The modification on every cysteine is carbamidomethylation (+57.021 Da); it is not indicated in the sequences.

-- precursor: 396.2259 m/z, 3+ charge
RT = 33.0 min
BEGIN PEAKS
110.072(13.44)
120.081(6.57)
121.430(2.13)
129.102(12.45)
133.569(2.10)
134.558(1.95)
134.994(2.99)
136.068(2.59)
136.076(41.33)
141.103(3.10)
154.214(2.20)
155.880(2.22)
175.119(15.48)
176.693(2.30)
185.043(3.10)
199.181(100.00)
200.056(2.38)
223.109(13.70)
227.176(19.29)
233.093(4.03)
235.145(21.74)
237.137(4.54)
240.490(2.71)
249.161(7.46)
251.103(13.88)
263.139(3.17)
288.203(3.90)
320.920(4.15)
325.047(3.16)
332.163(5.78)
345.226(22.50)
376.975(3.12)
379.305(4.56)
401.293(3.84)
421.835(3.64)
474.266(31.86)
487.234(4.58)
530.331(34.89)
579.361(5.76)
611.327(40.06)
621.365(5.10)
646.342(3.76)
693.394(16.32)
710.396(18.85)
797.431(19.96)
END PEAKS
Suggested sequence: LLYSVHEGIR
Certainty: 99%
Other possibilities: -
Mods: none | Chemical formula: C54H87N15O15 | Theoretical neutral mass: 1185.6506 Da | Error: +4.4 ppm | Share of listed intensity explained: 68% | From protein: Prolow-density lipoprotein receptor-related protein 1 (LRP1, Q07954) | Protein positions: 1893-1902 | Taxon: Homo sapiens | Measured neutral mass: 1185.656 Da
Annotation:
  110.07 immonium H
  136.08 immonium Y
  175.12 y1
  199.18 a2
  223.11 internal-YS-CO
  227.18 b2
  233.09 internal-YS-H2O
  237.14 internal-VH
  251.10 internal-YS
  288.20 y2
  345.23 y3
  474.27 y4
  487.23 internal-YSVH
  611.33 y5
  710.40 y6
  797.43 y7

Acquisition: Biological source: Homo sapiens. For these spectra the fragmentation method was HCD.